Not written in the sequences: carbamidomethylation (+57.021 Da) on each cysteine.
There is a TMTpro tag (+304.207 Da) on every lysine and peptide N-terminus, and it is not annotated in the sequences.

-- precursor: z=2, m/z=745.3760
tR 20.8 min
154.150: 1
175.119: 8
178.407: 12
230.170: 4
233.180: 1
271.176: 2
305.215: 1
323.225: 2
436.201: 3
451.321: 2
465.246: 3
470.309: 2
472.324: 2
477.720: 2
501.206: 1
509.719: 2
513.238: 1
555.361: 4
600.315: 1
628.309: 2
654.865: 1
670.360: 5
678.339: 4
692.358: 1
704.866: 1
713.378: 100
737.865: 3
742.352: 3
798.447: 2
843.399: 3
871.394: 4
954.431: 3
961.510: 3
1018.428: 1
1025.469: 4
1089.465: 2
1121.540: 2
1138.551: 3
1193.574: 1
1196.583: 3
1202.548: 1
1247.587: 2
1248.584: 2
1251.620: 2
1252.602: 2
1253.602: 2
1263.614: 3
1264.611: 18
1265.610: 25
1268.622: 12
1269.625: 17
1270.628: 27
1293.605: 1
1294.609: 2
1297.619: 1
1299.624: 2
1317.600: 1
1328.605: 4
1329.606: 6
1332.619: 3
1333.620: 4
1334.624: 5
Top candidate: CYNEM(ox)ALIR
Est. probability: 0.90
Error: -1.0 ppm | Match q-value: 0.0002 | Protein match: (E3-independent) E2 ubiquitin-conjugating enzyme (UBE2O, Q9C0C9) | Taxon: Homo sapiens | Measured neutral mass: 1488.737 Da
Ion assignments:
- p-CH4SO++, 713.378
- y1+, 175.119
- y5-CH4SO+, 555.361
- b4+, 871.394
- b6-CH4SO+, 1025.469
- b7-CH4SO+, 1138.551
- a4+, 843.399
- y8-CH4SO+, 961.510
- b1+, 465.246
- b5-CH4SO+, 954.431
- b3+, 742.352
- b6+, 1089.465
- y4+, 472.324
- b2+, 628.309
- y7-CH4SO+, 798.447
- y2-NH3+, 271.176
- cleaved tag, 305.215
- b8-H2O+, 1297.619
- a2+, 600.315
- b5+, 1018.428
- b7+, 1202.548

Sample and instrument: Source organism: Homo sapiens. Recorded for this sample: strain: HCT116; material: cell lysate; extract: soluble fraction after 48-58 °C heat gradient; multiplexed treatments: water control, O-acetyl-ADP-ribose, ADP-ribose, nicotinamide, NAD, AMP (1 mM each). The peptides result from digestion with trypsin. The instrument was Orbitrap Fusion Lumos, and the fragmentation method was HCD.